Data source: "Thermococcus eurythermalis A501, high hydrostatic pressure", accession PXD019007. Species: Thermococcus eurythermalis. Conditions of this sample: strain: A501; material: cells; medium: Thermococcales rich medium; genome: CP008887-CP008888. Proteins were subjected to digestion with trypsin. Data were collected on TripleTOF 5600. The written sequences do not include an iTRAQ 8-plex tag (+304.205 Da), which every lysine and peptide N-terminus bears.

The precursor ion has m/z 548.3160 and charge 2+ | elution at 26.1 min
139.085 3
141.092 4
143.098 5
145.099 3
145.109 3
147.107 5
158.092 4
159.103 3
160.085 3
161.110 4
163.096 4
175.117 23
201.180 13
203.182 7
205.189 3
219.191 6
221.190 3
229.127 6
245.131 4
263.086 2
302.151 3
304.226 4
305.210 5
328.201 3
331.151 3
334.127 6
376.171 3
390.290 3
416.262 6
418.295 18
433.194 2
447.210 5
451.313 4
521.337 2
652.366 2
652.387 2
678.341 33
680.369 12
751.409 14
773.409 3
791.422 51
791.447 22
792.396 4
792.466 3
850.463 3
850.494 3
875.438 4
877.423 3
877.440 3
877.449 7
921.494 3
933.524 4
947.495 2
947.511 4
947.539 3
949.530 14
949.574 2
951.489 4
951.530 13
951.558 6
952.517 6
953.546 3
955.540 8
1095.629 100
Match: LMMAVAR
ID confidence: 98%
Next best: none close
Modified residues: only the fixed ones; Formula: C40[13C]7H86N13[15N]O11S2; Precursor error: -6.6 ppm; Bond coverage: 5 of 6; Observed mass: 1094.617 Da
Peak assignments: [(158.092, "y1-NH3"), (175.117, "y1"), (229.127, "y2-NH3"), (302.151, "int MAV"), (305.210, "whole tag"), (328.201, "y3-NH3"), (416.262, "y4"), (418.295, "b1"), (433.194, "int MMAV"), (521.337, "a2"), (652.387, "a3"), (678.341, "y6"), (680.369, "b3"), (751.409, "b4"), (850.494, "b5"), (1095.629, "parent")]